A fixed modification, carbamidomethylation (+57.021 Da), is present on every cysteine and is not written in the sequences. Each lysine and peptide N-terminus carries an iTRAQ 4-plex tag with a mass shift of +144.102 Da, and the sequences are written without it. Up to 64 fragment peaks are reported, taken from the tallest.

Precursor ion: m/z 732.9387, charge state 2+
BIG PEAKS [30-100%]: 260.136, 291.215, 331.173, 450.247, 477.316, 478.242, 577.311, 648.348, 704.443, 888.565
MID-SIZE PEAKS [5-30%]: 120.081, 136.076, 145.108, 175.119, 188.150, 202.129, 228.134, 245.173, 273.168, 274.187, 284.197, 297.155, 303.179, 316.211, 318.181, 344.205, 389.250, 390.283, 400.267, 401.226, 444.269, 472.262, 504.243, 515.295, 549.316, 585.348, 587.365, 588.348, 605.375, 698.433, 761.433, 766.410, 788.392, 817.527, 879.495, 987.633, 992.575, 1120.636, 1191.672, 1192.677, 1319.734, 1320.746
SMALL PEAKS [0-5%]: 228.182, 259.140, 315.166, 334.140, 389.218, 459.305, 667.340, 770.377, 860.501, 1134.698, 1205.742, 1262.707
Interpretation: DAFVAIVQSVK - almost certain
PTMs: only the fixed ones; Elemental formula: C62[13C]6H113N15[15N]2O18; Protein: Annexin A6 (Anxa6, P14824); Position in protein: 588-598; Observed mass: 1463.863 Da; Order not shown by the fragments: none
Interpreted peaks: y1 = 291.215 | y2 = 390.283 | y3 = 477.316 | y4 = 605.375 | y5 = 704.443 | y6 = 817.527 | y7 = 888.565 | y8 = 987.633 | y9 = 1134.698 | y10 = 1205.742 | b1 = 260.136 | b2 = 331.173 | b3 = 478.242 | b4 = 577.311 | b5 = 648.348 | b6 = 761.433 | b7 = 860.501 | y1-NH3 = 274.187 | y3-H2O = 459.305 | y4-H2O = 587.365 | y4-NH3 = 588.348 | a2 = 303.179 | a3 = 450.247 | a4 = 549.316 | internal VQ = 228.134 | internal VAI = 284.197 | internal VQS-H2O = 297.155 | internal VQS = 315.166 | internal AFV = 318.181 | internal AFVA = 389.218 | immonium F = 120.081 | tag ion = 145.108

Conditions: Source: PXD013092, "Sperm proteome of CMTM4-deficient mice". The sample comes from Mus musculus. Recorded for this sample: material: sperm; itraq mix: Cmtm4 knockout and wild type. Cleaved with trypsin. Measurements were performed with Q Exactive as the instrument.